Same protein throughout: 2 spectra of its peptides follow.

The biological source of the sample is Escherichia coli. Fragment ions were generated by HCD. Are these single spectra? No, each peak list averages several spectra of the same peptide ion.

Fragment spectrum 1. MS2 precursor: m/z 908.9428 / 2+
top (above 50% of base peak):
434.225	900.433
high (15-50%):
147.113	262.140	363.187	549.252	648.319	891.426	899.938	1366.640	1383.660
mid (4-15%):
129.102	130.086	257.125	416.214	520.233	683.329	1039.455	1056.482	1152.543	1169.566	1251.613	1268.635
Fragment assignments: y1 +K = 147.113; y2 +D = 262.140; y3 +T = 363.187; y4 +A = 434.225; y5 +D = 549.252; y6 +V = 648.319; b2 +QQ = 257.125; b9 = 1056.482; b10 +I = 1169.566; b11 +V = 1268.635; b12 +D = 1383.660; y1-H2O = 129.102; y1-NH3 = 130.086; y4-H2O = 416.214; b9-NH3 = 1039.455; b9-NH3 2+ = 520.233; b10-NH3 = 1152.543; b11-NH3 = 1251.613; b12-NH3 = 1366.640; b12-H2O 2+ = 683.329; precursor-H2O 2+ = 899.938; precursor-NH3 2+ = 900.433
Proposed peptide: QQSNDRAQQIVDATDK
P(correct): 99%
Lower-ranked matches: none

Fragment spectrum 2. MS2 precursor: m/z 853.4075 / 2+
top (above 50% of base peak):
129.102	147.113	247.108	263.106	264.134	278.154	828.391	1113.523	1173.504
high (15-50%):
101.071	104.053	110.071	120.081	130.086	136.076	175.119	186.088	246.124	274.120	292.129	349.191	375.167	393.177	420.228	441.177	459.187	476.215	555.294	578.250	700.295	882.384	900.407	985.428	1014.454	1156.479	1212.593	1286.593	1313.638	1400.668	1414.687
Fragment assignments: y1 +K = 147.113; y2 +M = 278.154; y3 +A = 349.191; y4 +A = 420.228; y8 = 828.391; y10 +AD = 1014.454; y11 +V = 1113.523; y12 +V = 1212.593; y13 +T = 1313.638; y14 +T = 1414.687; b2 +QY = 292.129; b3 +T = 393.177; b11 = 1173.504; b12 +I = 1286.593; y1-H2O = 129.102; y1-NH3 = 130.086; b2-H2O = 274.120; b3-H2O = 375.167; b4-H2O = 476.215; b11-NH3 = 1156.479; a1 = 101.071; a2 = 264.134; imm. M = 104.053; imm. Y = 136.076
Proposed peptide: QYTTVVADTGDIAAMK + a sodium ion in place of a proton (+21.982 Da) (site open)
P(correct): 99%
Lower-ranked matches: none

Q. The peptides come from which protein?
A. Transaldolase B (talB, P0A870).

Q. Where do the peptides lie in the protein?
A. QYTTVVADTGDIAAMK (10-25), QQSNDRAQQIVDATDK (61-76).

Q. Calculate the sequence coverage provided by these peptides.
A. The protein has 317 residues and they cover 32 of them (10%).